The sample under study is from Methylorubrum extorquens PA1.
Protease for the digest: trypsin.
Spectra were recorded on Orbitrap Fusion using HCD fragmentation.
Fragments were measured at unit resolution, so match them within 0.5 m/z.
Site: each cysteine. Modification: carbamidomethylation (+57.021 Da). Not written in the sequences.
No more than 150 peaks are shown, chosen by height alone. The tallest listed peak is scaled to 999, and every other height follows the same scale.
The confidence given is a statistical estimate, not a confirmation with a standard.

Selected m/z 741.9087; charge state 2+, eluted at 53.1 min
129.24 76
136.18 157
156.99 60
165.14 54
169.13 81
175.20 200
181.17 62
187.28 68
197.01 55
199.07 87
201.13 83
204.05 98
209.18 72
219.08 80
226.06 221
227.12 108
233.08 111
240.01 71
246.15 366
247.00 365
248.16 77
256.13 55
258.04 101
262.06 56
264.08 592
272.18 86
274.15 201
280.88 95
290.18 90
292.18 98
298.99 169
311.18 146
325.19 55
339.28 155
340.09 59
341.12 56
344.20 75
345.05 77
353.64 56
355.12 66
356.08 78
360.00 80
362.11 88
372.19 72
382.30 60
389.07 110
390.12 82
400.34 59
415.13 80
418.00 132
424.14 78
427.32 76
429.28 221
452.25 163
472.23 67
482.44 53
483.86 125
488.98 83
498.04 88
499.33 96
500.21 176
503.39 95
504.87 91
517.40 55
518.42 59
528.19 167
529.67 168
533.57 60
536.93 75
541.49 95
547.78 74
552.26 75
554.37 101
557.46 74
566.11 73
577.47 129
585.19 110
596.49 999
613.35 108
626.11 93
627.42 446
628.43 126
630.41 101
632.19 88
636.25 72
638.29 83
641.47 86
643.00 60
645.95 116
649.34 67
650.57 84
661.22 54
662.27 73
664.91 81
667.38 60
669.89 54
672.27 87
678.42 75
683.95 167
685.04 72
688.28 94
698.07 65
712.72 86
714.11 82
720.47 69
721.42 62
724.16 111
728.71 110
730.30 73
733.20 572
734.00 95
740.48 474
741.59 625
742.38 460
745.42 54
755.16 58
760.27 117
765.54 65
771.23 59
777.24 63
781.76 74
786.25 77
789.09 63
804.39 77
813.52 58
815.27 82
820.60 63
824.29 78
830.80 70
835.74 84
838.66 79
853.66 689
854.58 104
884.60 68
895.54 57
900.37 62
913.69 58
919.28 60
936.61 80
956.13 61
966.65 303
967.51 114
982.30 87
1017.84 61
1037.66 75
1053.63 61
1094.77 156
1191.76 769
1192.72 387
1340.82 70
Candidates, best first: {"QYPGAILIVTHDR": "99%"}
Mods: none; Chemical formula: C67H107N19O19; Monoisotopic mass: 1481.7991 Da; Precursor error: +2.6 ppm; Protein: Energy-dependent translational throttle protein EttA (ettA, A0A1S1P0Y7); Protein's organism: Methylorubrum extorquens; Residues the ladder does not order: Q1-Y2
Ion assignments:
y1 175.20
y2 290.18
y3 427.32
y4 528.19
y5 627.42
y7 853.66
y8 966.65
y8++ 483.86
y9 1037.66
y10 1094.77
y11 1191.76
y11++ 596.49
b2 292.18
b5 517.40
b6 630.41
y2-H2O 272.18
b2-H2O 274.15
b3-NH3 372.19
b4-NH3 429.28
b5-H2O 499.33
b5-NH3 500.21
b6-NH3 613.35
a2 264.08
p-H2O++ 733.20
imm. Y 136.18
y5 13C 628.43
y7 13C 854.58
y8 13C 967.51
y11 13C 1192.72